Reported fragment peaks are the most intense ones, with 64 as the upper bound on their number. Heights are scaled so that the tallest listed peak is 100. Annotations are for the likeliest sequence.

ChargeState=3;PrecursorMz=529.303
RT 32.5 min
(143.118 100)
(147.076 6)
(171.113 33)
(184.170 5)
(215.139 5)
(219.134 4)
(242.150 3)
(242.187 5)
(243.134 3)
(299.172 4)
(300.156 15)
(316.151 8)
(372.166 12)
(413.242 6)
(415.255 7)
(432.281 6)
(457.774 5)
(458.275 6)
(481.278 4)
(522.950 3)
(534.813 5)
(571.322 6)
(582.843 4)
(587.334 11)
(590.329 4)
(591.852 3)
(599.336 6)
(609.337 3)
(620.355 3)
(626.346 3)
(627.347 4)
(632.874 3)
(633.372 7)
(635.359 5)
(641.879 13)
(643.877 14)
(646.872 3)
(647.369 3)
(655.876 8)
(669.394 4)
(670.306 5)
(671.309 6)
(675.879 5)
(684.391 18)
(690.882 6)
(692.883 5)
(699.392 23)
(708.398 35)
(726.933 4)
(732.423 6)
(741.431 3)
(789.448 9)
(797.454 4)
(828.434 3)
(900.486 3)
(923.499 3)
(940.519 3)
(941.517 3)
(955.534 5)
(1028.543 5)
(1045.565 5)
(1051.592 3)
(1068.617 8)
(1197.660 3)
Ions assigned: 219.134 y2 +LS; 732.423 y7; 789.448 y8 +G; 1045.565 y10 +QQ; 587.334 y11^2 +K; 643.877 y12^2 +L; 708.398 y13^2 +E; 171.113 b2 +GI; 300.156 b3 +E; 413.242 b4 +L; 669.394 b6 +KQ; 797.454 b7 +Q; 591.852 b11^2; 655.876 b12^2 +Q; 684.391 b13^2 +G; 900.486 y9-NH3; 1028.543 y10-NH3; 635.359 y12-NH3^2; 699.392 y13-H2O^2; 923.499 b9-H2O; 1051.592 b10-H2O; 582.843 b11-H2O^2; 646.872 b12-H2O^2; 647.369 b12-NH3^2; 675.879 b13-NH3^2; 143.118 a2; 215.139 int. IE-CO; 242.150 int. LQ; 242.187 int. LK; 243.134 int. IE; 299.172 int. LQG
Call: GIELKQQGSKLQGLS (99%)
PTMs: none
Taxon: Physcomitrium patens

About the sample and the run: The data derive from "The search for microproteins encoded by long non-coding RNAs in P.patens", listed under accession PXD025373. The material is from Physcomitrium patens. Sample details: material: gametophore; extract: endogenous peptides. The experiment did not involve protease digestion of the sample. Spectra were acquired by HCD fragmentation; the instrument was Q Exactive HF.